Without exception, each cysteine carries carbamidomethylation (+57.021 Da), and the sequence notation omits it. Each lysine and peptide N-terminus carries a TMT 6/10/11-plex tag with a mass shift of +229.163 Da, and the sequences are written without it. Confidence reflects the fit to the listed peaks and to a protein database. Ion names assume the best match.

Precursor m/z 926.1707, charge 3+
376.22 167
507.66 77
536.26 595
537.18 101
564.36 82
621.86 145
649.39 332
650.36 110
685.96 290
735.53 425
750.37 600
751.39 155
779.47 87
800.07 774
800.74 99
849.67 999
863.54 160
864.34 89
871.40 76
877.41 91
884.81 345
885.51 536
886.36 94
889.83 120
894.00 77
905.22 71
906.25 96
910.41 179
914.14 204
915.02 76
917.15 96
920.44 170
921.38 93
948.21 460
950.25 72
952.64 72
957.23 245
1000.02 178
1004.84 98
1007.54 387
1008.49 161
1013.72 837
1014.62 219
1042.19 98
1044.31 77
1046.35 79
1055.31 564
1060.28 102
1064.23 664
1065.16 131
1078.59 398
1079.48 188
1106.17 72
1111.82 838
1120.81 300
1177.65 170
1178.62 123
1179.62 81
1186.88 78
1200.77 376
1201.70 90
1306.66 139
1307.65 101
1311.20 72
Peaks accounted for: y1 at 376.22 | y2 at 536.26 | y3 at 649.39 | y4 at 750.37 | y5 at 863.54 | y6 at 920.44 | y7 at 1007.54 | y8 at 1078.59 | y9 at 1177.65 | y10 at 1306.66 | y15²⁺ at 950.25 | y16²⁺ at 1000.02 | b5 at 877.41 | b6²⁺ at 507.66 | b7²⁺ at 564.36 | b8²⁺ at 621.86 | b9²⁺ at 685.96 | b10²⁺ at 735.53 | b11²⁺ at 800.07 | b12²⁺ at 849.67 | b13²⁺ at 884.81 | b15²⁺ at 957.23 | b16²⁺ at 1013.72 | b17²⁺ at 1064.23 | b18²⁺ at 1120.81 | b19²⁺ at 1200.77 | b15-H2O²⁺ at 948.21 | b18-H2O²⁺ at 1111.82 | y2 iso1 at 537.18 | y4 iso1 at 751.39 | y6 iso1 at 921.38 | y7 iso1 at 1008.49 | y8 iso1 at 1079.48 | y9 iso1 at 1178.62 | y10 iso1 at 1307.65
Suggested sequence: AYWQVHLDQVEVASGLTLCK picked at isotope +1
Conf.: high
Formula: C120[13C]8H201N29[15N]2O35S
Calculated monoisotopic mass: 2774.4831 Da
Explained intensity: 75%
Backbone bonds with an ion: 16 of 19
From protein: Cathepsin D (CTSD, P07339)
Location: 268-287
Precursor neutral mass: 2775.490 Da (M+1 peak)

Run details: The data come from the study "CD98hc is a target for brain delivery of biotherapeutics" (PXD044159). Sample: Homo sapiens. The peptides come from proteins digested with trypsin. Recorded with CID fragmentation (instrument: Orbitrap Fusion). Low-resolution MS/MS; allow 0.5 m/z on fragment masses.